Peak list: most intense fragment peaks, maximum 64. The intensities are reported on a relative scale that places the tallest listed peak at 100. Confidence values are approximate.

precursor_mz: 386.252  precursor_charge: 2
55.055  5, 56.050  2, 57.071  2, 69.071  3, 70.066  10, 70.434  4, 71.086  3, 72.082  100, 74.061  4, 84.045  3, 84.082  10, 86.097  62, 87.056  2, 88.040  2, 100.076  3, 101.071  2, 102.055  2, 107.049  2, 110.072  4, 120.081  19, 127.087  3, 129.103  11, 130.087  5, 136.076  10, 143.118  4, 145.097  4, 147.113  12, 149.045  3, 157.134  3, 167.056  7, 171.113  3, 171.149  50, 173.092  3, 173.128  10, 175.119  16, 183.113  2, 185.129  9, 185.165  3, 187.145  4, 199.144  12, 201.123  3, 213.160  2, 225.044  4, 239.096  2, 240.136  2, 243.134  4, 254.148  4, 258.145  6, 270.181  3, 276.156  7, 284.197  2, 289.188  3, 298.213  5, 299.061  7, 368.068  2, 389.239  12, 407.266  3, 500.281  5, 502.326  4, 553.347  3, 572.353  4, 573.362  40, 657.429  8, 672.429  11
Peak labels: 147.113 (y1 +K) | 276.156 (y2 +E) | 389.239 (y3 +L) | 502.326 (y4 +L) | 573.362 (y5 +A) | 672.429 (y6 +V) | 199.144 (b2 +VV) | 270.181 (b3 +A) | 129.103 (y1-H2O) | 130.087 (y1-NH3) | 258.145 (y2-H2O) | 171.149 (a2) | 143.118 (internal VA-CO) | 157.134 (internal AL-CO) | 171.113 (internal VA) | 185.129 (internal AL) | 243.134 (internal LE) | 284.197 (internal VAL) | 298.213 (internal ALL) | 72.082 (immonium V) | 84.045 (immonium E-H2O) | 84.082 (immonium K-NH3) | 86.097 (immonium L/I) | 102.055 (immonium E)
Call: VVALLEK
Probability: 99%
Molecular formula: C36H66N8O10 | Theoretical neutral mass: 770.4902 Da | Explained intensity: 67% | Backbone bonds with an ion: 6 of 6 | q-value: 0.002 | Observed mass: 770.489 Da

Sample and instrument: Source species: Enterobacter cloacae. Sample conditions: strain: ATCC 23355; material: cell lysate; extract: streptavidin enrichment of click-labelled proteins. Enzyme: trypsin. The instrument in this experiment was Q Exactive Plus. Peaks come from MaxQuant's processed lists, in which most multiply charged fragments are given as 1+.